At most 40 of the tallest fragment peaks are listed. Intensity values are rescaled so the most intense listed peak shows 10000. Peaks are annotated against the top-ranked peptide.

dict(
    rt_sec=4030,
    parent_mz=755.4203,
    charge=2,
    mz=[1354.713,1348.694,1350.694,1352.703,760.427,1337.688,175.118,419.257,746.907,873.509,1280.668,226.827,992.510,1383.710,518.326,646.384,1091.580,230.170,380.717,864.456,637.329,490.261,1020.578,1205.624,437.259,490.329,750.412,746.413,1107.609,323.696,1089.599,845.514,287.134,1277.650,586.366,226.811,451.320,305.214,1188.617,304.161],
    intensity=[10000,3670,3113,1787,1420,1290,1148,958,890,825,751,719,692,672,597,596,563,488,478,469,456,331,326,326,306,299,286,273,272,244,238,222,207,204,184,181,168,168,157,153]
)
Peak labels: 175.118 (y1), 287.134 (y2-NH3), 304.161 (y2), 305.214 (whole tag), 419.257 (b1), 490.261 (y4), 490.329 (a2), 518.326 (b2), 637.329 (y5), 646.384 (b3), 746.413 (parent-H2O++), 746.907 (parent-NH3++), 750.412 (y6), 760.427 (b4), 845.514 (a5), 864.456 (y7), 873.509 (b5), 992.510 (y8), 1020.578 (b6), 1089.599 (b7-H2O), 1091.580 (y9), 1107.609 (b7)
Sequences that fit:
#1 (tmtpro)-NVQNIFSVER - 99%
PTMs: a TMTpro tag on the N-terminus; Molecular formula: C60[13C]7H109N17[15N]2O20; Share of listed intensity explained: 32%; Backbone bonds with an ion: 9 of 9; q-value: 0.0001; Neutral mass: 1508.826 Da

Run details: The proteins underwent trypsin digestion. The mass spectrometer was Orbitrap Fusion Lumos.